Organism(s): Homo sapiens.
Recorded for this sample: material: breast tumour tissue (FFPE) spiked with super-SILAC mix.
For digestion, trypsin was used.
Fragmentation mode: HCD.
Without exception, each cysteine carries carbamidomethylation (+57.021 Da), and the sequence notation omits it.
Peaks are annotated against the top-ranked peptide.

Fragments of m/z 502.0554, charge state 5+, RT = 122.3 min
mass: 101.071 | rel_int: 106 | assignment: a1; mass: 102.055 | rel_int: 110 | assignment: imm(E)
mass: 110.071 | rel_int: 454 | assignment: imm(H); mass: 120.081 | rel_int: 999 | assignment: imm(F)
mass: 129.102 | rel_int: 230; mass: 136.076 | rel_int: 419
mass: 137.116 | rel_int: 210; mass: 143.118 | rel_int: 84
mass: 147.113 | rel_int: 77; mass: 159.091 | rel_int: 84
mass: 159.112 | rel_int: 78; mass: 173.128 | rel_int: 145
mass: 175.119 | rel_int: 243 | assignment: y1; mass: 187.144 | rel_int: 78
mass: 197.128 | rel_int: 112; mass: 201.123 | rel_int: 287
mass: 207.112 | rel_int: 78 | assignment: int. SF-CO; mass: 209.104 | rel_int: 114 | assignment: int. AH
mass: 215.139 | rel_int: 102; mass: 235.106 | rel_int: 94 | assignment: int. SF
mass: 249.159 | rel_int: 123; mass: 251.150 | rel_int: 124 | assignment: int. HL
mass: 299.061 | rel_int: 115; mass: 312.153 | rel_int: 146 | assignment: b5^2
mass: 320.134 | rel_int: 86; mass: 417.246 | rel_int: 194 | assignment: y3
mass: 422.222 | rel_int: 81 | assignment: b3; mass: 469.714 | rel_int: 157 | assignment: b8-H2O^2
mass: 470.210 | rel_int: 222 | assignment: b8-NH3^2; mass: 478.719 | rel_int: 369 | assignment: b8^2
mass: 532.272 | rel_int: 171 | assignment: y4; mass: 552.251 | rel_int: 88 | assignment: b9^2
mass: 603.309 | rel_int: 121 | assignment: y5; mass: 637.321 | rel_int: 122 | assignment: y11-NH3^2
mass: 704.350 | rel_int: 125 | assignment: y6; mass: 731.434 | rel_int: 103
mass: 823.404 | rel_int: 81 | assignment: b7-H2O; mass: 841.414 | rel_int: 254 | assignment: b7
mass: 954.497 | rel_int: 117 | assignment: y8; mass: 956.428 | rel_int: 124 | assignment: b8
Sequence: QRHNSFADFLQAHLHTADLER [99%]
Modified residues: none; Monoisotopic mass: 2505.2262 Da; Explained intensity: 67%; Bonds covered: 11 of 20; Measured neutral mass: 2505.241 Da; Residues the ladder does not order: Q1-H3, N4-S5, F6-A7, L10-H13, L14-H15, L19-E20